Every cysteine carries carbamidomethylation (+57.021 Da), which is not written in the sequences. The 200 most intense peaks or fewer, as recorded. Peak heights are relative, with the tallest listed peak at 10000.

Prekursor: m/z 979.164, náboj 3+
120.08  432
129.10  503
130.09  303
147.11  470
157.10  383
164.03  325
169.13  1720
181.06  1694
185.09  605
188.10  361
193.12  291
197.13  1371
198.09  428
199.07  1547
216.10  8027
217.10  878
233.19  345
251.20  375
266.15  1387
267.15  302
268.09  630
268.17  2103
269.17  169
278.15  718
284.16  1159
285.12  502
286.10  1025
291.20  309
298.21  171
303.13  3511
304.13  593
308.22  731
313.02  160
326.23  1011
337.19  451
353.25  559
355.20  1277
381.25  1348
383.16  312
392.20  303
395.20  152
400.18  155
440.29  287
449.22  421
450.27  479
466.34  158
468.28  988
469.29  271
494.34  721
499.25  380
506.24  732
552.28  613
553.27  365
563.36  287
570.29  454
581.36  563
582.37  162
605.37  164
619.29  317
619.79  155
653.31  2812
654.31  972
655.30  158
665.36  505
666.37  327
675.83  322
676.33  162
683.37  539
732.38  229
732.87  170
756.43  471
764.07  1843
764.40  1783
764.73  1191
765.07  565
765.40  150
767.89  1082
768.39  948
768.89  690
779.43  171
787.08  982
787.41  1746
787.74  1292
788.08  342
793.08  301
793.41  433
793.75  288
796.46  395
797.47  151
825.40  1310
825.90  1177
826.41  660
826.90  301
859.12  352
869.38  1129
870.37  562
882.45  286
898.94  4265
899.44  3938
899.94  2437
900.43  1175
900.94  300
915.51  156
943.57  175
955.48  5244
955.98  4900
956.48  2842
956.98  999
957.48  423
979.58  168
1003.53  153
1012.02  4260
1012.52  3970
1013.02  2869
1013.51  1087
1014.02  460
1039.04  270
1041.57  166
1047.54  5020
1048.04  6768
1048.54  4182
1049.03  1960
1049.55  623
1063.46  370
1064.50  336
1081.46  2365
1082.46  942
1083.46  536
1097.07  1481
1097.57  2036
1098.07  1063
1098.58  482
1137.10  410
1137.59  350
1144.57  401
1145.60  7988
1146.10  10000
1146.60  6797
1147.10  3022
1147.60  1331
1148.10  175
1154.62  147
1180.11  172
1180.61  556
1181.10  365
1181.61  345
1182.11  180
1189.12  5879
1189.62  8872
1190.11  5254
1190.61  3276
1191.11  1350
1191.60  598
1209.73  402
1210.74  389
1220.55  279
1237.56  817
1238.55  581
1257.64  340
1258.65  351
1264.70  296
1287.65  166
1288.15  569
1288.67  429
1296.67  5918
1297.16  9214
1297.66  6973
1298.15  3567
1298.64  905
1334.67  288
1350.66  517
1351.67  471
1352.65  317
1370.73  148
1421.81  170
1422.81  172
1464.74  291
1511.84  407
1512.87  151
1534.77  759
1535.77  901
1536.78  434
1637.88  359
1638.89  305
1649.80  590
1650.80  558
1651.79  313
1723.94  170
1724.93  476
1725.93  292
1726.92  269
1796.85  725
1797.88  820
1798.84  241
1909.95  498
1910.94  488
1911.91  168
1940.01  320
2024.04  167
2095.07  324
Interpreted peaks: 147.11 = y1 +K, 278.15 = y2 +M, 392.20 = y3 +N, 449.22 = y4 +G, 506.24 = y5 +G, 653.31 = y6 +F, 869.38 = y8 +TD, 1081.46 = y10 +PD, 1237.56 = y11 +R, 619.29 = y11^2, 675.83 = y12^2 +L, 1534.77 = y14 +AL, 767.89 = y14^2, 1649.80 = y15 +D, 825.40 = y15^2, 1796.85 = y16 +F, 898.94 = y16^2, 1909.95 = y17 +L, 955.48 = y17^2, 1012.02 = y18^2 +L, 1047.54 = y19^2 +A, 1097.07 = y20^2 +V, 1145.60 = y21^2 +P, 1189.12 = y22^2 +S, 1296.67 = y24^2 +SQ, 216.10 = b4^2, 129.10 = y1-18, 130.09 = y1-17, 1063.46 = y10-18, 1220.55 = y11-17, 1039.04 = y19-17^2, 1137.10 = y21-17^2, 1180.11 = y22-18^2, 1287.65 = y24-18^2, 1288.15 = y24-17^2, 157.10 = int. SP-28, 169.13 = int. PV-28, 185.09 = int. SP, 197.13 = int. PV, 266.15 = int. SPV-18, 268.17 = int. PVA, 284.16 = int. SPV, 285.12 = int. SQS-18, 298.21 = int. ALL, 303.13 = int. SQS, 355.20 = int. SPVA, 381.25 = int. PVAL, 400.18 = int. SQSP, 494.34 = int. PVALL, 120.08 = imm F, 267.15 = int. SPV-18+i, 269.17 = int. PVA+i, 304.13 = int. SQS+i, 619.79 = y11^2+i, 654.31 = y6+i, 676.33 = y12^2+i, 768.39 = y14^2+i, 768.89 = y14^2+2i, 825.90 = y15^2+i, 826.41 = y15^2+2i, 899.44 = y16^2+i, 899.94 = y16^2+2i, 900.43 = y16^2+3i, 955.98 = y17^2+i, 956.48 = y17^2+2i, 956.98 = y17^2+3i, 1012.52 = y18^2+i, 1013.02 = y18^2+2i, 1048.04 = y19^2+i, 1048.54 = y19^2+2i, 1049.03 = y19^2+3i, 1082.46 = y10+i, 1083.46 = y10+2i, 1097.57 = y20^2+i, 1098.07 = y20^2+2i, 1098.58 = y20^2+3i, 1137.59 = y21-17^2+i, 1146.10 = y21^2+i, 1146.60 = y21^2+2i, 1147.10 = y21^2+3i, 1189.62 = y22^2+i, 1190.11 = y22^2+2i, 1190.61 = y22^2+3i, 1238.55 = y11+i, 1297.16 = y24^2+i, 1297.66 = y24^2+2i, 1298.15 = y24^2+3i, 1535.77 = y14+i, 1536.78 = y14+2i, 1650.80 = y15+i, 1651.79 = y15+2i, 1910.94 = y17+i
Assignment: EGR(+0.98)SQSPVALLFDALLRPDTDFGGNMK
How sure: 85%
Lower-ranked matches: EGRSQSPVALLFDALLRPDTDFGGNMK at M+1 - 10%
Elemental formula: C128H203N35O42S | Calculated monoisotopic mass: 2934.4546 Da | Share of listed intensity explained: 79% | Taxon: Homo sapiens | Precursor neutral mass: 2934.470 Da

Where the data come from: The sample originates from Homo sapiens. Fragmentation mode: HCD.